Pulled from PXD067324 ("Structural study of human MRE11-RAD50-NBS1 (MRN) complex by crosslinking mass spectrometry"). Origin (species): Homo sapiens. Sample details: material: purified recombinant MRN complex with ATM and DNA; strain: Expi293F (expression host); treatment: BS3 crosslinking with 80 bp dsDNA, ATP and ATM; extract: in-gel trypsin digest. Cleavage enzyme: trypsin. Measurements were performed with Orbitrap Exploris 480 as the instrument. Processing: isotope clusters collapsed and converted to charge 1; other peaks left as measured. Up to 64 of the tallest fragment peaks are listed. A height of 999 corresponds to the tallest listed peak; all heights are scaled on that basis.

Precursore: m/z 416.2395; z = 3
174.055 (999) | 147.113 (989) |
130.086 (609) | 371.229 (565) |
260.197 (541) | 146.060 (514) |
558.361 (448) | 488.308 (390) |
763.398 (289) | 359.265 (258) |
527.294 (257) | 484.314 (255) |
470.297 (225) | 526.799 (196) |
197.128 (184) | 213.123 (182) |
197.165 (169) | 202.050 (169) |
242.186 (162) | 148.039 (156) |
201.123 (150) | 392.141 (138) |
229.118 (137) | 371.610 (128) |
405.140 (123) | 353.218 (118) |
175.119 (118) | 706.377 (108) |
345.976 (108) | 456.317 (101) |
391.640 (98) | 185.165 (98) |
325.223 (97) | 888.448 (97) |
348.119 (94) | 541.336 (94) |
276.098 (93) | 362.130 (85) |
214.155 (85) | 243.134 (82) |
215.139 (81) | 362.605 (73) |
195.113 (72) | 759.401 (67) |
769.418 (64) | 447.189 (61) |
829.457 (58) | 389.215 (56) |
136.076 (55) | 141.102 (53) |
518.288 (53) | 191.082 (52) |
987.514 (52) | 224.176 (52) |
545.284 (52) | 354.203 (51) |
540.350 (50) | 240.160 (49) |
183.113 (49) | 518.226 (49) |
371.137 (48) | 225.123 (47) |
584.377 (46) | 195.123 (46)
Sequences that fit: {"KIELGW[Dioxidation]EVIK": 0.90}
Modified residues: dioxidation on W6 | Formula: C58H95N13O17 | Protein: Serine-protein kinase ATM (ATM, Q13315) | Position in protein: 388-397 | Measured neutral mass: 1245.697 Da
Fragment assignments:
ion	m/z
y1	147.113
y2	260.197
y3	359.265
y4	488.308
y5	706.377
y6	763.398
b2	242.186
b3	371.229
b4	484.314
b5	541.336
b6	759.401
b7	888.448
b8	987.514
y1-NH3	130.086
y4-H2O	470.297
b2-H2O	224.176
b3-H2O	353.218
b3-NH3	354.203
a4	456.317
internal EV-CO	201.123
internal IE-CO	215.139
internal IE-H2O	225.123
internal EV	229.118
internal IE	243.134
internal GW[Dioxidation]	276.098
internal W[Dioxidation]E	348.119
internal GW[Dioxidation]E	405.140
internal W[Dioxidation]EV	447.189
internal ELGW[Dioxidation]	518.226